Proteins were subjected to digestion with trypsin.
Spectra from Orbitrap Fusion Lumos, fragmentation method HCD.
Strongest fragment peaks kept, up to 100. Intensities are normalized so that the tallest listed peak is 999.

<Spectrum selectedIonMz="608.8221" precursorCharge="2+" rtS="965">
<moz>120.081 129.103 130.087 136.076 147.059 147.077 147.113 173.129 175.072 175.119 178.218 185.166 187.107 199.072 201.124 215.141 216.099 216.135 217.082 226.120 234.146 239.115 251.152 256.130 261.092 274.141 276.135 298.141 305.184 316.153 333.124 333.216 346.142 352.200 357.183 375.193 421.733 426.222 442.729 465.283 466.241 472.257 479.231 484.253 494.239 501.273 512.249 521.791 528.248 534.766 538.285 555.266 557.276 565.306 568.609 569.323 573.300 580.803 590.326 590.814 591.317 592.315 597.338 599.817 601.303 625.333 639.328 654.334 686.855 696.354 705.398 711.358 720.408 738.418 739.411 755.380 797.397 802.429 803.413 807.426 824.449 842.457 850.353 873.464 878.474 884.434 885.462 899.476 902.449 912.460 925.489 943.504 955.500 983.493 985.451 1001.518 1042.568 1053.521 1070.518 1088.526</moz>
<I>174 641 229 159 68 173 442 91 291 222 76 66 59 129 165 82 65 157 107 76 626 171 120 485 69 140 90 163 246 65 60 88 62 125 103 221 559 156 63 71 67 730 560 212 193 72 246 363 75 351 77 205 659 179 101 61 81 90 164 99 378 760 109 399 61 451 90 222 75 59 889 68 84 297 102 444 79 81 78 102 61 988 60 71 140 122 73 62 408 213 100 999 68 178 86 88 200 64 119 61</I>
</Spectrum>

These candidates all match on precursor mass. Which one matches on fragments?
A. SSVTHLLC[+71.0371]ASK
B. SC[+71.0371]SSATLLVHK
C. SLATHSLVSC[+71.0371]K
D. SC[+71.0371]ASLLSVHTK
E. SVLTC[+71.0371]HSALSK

A
A count of matched b and y ions gives 21 for A, 3 for B, 4 for C, 4 for D and 6 for E.

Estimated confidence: 90%
Identified fragments:
ion	m/z
y1-H2O	129.103
y1-NH3	130.087
a2	147.077
y1	147.113
int VT-CO	173.129
b2	175.072
int SV	187.107
int VT	201.124
y2-H2O	216.135
y2	234.146
int TH	239.115
int HL	251.152
b3-H2O	256.130
b3	274.141
y3	305.184
int C[+71.0371]AS	333.124
int THL	352.200
b4	375.193
y7 2+	421.733
int THLL	465.283
y8 2+	472.257
y4	479.231
a5	484.253
b5-H2O	494.239
b5	512.249
y9 2+	521.791
int HLLC[+71.0371]	538.285
y10 2+	565.306
y5	592.315
a6	597.338
p-H2O 2+	599.817
b6	625.333
y6	705.398
b7-H2O	720.408
b7	738.418
y7-H2O	824.449
y7	842.457
b8	912.460
y8-H2O	925.489
y8	943.504
a9	955.500
b9	983.493
y9	1042.568